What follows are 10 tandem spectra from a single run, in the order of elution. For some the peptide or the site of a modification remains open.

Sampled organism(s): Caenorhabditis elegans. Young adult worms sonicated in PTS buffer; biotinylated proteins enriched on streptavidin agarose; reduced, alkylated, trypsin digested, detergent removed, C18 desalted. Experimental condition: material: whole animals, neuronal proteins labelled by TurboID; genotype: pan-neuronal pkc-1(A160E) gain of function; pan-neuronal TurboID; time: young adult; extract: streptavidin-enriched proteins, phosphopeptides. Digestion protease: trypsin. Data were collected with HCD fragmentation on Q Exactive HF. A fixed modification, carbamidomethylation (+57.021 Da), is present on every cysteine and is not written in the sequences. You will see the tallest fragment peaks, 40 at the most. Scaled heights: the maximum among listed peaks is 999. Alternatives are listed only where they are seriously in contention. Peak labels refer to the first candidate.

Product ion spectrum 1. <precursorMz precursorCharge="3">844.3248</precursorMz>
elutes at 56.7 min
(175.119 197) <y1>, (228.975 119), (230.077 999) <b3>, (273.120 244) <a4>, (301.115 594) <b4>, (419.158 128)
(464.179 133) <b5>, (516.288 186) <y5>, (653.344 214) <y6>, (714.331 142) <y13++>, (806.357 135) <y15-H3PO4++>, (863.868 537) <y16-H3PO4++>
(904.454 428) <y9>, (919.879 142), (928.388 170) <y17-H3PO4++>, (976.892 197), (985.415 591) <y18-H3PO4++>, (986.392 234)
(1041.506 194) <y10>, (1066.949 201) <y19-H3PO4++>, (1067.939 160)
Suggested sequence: GGDAYNEDS(ph)DEEQHGGHHGQGVR [99%]
Theoretical neutral mass: 2529.9531 Da; Precursor error: -0.2 ppm; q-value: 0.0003; Stretches of unproven order: G1-D3, N6-D10, E11-Q13, G15-H17, G19-V22

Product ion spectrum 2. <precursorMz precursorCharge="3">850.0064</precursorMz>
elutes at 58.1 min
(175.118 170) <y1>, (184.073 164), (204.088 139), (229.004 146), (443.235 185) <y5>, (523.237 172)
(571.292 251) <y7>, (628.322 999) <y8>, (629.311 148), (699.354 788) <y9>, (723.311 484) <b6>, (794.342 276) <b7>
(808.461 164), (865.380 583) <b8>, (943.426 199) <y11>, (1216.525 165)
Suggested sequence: HQEQAEAAGGGAEDSS(ph)DEAGGAGGGPR [45%]; HQEQAEAAGGGAEDS(ph)SDEAGGAGGGPR [45%]

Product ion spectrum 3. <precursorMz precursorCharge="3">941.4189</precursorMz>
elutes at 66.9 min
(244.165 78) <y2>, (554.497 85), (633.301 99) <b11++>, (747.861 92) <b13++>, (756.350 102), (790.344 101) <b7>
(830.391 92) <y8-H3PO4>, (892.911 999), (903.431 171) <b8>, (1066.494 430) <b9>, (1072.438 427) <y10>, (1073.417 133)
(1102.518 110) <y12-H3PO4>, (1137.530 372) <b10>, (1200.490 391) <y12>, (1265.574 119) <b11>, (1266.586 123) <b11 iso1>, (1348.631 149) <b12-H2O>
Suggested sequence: AISDHHELYAQTQQGAGSSTSNQS(ph)PK [45%]; AISDHHELYAQTQQGAGSSTS(ph)NQSPK [15%]; AISDHHELYAQTQQGAGSS(ph)TSNQSPK [15%]; AISDHHELYAQTQQGAGSST(ph)SNQSPK [10%]

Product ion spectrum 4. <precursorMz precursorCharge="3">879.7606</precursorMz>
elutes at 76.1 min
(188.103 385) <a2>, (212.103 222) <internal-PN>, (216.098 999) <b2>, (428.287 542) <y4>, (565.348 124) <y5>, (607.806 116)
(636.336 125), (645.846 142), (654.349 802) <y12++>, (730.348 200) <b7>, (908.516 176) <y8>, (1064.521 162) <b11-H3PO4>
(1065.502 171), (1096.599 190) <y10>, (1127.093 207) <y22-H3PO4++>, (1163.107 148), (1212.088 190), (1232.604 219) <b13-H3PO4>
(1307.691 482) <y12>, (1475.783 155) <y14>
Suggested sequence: NTAGTERPPAS(ph)PAPNTSTIEHPLAK [90%]
Theoretical neutral mass: 2636.2596 Da; Precursor error: +0.2 ppm; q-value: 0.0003; Stretches of unproven order: N1-T2, A3-R7, P8-S11, P12-A13, P14-N15, T16-S17, T18-E20, P22-K25

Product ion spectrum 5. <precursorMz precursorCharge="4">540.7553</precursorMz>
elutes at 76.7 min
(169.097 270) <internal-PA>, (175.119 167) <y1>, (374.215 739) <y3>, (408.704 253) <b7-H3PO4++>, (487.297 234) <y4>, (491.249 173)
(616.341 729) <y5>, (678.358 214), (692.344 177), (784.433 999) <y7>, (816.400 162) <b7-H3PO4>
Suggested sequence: T(ph)NRLSFDSTHHPAELAQR [50%]; TNRLS(ph)FDSTHHPAELAQR [35%]

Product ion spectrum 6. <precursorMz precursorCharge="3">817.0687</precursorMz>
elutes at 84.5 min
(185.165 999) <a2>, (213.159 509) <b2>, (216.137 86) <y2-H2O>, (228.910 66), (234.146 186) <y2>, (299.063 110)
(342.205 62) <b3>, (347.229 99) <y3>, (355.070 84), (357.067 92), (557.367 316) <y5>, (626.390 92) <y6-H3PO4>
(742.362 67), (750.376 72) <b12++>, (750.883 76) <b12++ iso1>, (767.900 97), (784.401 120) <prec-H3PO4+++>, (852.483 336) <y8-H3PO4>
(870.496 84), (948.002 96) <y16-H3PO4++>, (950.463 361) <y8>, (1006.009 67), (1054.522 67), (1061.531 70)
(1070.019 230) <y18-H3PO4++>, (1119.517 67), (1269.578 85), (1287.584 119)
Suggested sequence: VLEDYEEHKEKVPES(ph)PLLSK [90%]
Theoretical neutral mass: 2448.1825 Da; Precursor error: +0.7 ppm; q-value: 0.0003; Stretches of unproven order: V1-L2, D4-V12, P13-S15, P16-L17, S19-K20

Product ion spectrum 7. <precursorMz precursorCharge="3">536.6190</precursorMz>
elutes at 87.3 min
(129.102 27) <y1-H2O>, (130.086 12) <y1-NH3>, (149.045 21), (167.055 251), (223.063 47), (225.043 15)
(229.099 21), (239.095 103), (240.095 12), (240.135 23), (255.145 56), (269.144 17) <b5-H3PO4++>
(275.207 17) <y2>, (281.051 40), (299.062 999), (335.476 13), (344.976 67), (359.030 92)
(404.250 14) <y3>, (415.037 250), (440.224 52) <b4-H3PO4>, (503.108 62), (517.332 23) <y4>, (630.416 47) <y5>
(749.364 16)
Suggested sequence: RDVS(ph)PETLLIEKK [85%]
Theoretical neutral mass: 1606.8331 Da; Precursor error: +1.3 ppm; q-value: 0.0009; Stretches of unproven order: R1-L8

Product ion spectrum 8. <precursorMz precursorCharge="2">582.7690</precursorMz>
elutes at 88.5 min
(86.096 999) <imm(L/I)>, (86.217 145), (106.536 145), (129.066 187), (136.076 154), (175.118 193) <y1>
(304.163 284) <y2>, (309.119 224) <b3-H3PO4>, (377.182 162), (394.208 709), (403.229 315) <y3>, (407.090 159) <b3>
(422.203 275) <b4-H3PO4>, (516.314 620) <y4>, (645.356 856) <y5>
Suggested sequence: (pyro)-QQS(ph)IEIVER [99%]
Theoretical neutral mass: 1163.5224 Da; Precursor error: +0.9 ppm; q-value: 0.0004; Stretches of unproven order: Q1-S3

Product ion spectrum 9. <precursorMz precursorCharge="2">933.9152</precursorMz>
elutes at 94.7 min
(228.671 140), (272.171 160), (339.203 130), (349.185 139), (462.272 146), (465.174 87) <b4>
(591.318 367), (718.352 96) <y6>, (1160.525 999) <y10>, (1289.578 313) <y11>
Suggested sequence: SS(ph)PLLEPSEEPVMESR [70%]; S(ph)SPLLEPSEEPVMESR [20%]

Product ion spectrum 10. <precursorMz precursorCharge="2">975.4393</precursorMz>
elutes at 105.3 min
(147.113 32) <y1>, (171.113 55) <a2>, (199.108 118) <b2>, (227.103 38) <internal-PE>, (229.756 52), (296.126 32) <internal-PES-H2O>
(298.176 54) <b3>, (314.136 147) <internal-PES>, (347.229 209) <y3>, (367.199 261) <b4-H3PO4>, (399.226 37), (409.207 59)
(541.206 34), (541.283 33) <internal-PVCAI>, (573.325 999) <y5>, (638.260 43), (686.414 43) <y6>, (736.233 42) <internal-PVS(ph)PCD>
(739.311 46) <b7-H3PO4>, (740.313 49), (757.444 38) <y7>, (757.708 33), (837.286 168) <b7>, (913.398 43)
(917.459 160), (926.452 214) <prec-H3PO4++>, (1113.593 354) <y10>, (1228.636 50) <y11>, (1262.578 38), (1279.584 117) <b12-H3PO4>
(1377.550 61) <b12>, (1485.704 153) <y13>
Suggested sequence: TPVS(ph)PCDPVCAIPESIK [99%]
Theoretical neutral mass: 1948.8676 Da; Precursor error: -1.8 ppm; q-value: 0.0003; Stretches of unproven order: T1-P2, P5-C6, P8-C10, P13-E14, S15-I16